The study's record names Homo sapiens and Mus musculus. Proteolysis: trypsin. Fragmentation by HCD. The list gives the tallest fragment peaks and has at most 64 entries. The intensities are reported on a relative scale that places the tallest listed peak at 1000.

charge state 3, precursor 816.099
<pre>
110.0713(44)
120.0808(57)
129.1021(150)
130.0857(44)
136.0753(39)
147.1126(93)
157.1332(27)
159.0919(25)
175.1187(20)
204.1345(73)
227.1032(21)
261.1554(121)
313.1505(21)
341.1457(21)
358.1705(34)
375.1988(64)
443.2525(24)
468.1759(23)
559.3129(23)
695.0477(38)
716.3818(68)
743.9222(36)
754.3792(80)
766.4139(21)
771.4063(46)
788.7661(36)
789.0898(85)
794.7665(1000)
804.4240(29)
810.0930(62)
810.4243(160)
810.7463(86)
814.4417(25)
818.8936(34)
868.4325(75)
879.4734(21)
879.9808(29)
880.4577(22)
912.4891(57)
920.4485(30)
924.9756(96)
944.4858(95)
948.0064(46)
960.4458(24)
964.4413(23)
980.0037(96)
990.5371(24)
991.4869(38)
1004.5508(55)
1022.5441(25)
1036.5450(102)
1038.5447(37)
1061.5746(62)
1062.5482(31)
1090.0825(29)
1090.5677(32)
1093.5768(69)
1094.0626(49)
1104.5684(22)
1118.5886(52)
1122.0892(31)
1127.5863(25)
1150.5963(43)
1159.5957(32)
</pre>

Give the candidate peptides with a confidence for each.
{"LADLM[+15.9949]ERDRLLLATMEALNGGK": "confident"}

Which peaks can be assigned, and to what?
ion	m/z
y1	147.1126
y2	204.1345
y3	261.1554
y4	375.1988
y6	559.3129
y9	920.4485
y10	991.4869
y11	1104.5684
y14(2+)	743.9222
y19(3+)	716.3818
b8	960.4458
b14(2+)	814.4417
b16(2+)	944.4858
b17(2+)	980.0037
b18(2+)	1036.5450
b19(2+)	1093.5768
b20(2+)	1122.0892
b21(2+)	1150.5963
y1-H2O	129.1021
y1-NH3	130.0857
y4-NH3	358.1705
a2	157.1332
parent-CH4SO(3+)	794.7665
parent-H2O(3+)	810.0930
parent-NH3(3+)	810.4243